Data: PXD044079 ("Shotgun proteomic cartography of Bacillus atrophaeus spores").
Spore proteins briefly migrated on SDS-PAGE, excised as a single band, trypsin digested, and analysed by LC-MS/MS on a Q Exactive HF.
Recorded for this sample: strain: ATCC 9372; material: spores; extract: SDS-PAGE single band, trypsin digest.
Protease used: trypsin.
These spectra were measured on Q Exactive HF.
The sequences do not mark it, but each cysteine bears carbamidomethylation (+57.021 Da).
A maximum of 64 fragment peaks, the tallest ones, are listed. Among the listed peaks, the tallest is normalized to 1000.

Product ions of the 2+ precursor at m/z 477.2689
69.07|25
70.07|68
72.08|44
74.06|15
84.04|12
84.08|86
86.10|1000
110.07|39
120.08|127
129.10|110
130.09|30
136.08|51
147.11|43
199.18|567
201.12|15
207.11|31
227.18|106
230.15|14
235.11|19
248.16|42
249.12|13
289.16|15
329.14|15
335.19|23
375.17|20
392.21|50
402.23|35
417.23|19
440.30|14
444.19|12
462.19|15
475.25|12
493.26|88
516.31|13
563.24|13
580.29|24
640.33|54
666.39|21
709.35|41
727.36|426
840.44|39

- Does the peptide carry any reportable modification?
  Negative.

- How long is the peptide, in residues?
  9 residues in total.

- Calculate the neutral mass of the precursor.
  952.523 Da. Working: subtract the proton mass 1.00728 from the m/z, then multiply by 2.

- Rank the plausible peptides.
  IISFTGSTK [0.99]

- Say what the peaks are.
  147.11 [y1], 248.16 [y2], 335.19 [y3], 392.21 [y4], 493.26 [y5], 640.33 [y6], 727.36 [y7], 840.44 [y8], 227.18 [b2], 129.10 [y1-H2O], 130.09 [y1-NH3], 230.15 [y2-H2O], 475.25 [y5-H2O], 709.35 [y7-H2O], 199.18 [a2], 201.12 [int(IS)], 207.11 [int(SF-CO)], 235.11 [int(SF)], 249.12 [int(FT)], 74.06 [imm(T)], 84.08 [imm(K-NH3)], 86.10 [imm(L/I)], 120.08 [imm(F)]

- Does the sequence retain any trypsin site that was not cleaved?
  None.